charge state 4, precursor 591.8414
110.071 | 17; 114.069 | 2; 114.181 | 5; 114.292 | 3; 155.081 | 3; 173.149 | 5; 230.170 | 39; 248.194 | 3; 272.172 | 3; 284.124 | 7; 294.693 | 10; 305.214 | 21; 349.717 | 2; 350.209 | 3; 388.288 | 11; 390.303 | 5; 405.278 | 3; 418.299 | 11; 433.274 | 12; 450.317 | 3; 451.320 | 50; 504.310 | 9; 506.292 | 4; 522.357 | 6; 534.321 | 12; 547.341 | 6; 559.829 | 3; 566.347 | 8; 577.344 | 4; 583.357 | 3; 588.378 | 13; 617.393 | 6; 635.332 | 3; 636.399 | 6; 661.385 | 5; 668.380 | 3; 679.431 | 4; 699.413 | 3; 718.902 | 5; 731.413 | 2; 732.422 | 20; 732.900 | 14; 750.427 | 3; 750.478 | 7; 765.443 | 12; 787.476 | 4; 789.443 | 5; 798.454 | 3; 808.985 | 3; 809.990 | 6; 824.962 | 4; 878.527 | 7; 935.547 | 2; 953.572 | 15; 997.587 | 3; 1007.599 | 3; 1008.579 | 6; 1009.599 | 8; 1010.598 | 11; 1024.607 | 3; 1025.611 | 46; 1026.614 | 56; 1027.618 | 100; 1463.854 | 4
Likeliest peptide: [TMTpro]-SNEK[TMTpro]NPGELAQHK[TMTpro] (confidence 99%)
Molecular formula: C84[13C]21H173N23[15N]6O31; Intensity explained: 26%; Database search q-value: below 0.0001; Source protein: Supervillin (SVIL, O95425); Position in protein: 1688-1700; Residues whose order the peaks leave open: S1-N2, N5-G7
Identified fragments: 451.320 is y1+ | 305.214 is tag ion | 110.071 is imm(H) | 732.900 is b8++ | 588.378 is y2+ | 534.321 is b4++ | 294.693 is y2++ | 284.124 is int(PGE) | 789.443 is b9++ | 787.476 is y4+ | 824.962 is b10++ | 506.292 is b2+ | 577.344 is y10+++ | 668.380 is b7++ | 350.209 is y3-NH3++ | 699.413 is y3-NH3+ | 635.332 is b3+

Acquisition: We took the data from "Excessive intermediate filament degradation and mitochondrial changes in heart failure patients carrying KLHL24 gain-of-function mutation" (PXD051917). Sample from Homo sapiens. The study asks how a gain-of-function mutation in the ubiquitin ligase adaptor KLHL24 causes heart failure. It compares patient-derived induced pluripotent stem cell cardiomyocytes carrying the mutation with gene-repaired isogenic controls by TMT proteomics, and patient left ventricle tissue with control tissue by label-free proteomics. The protease here was trypsin. The fragmentation method was HCD, and the measurements were made on Orbitrap Exploris 480.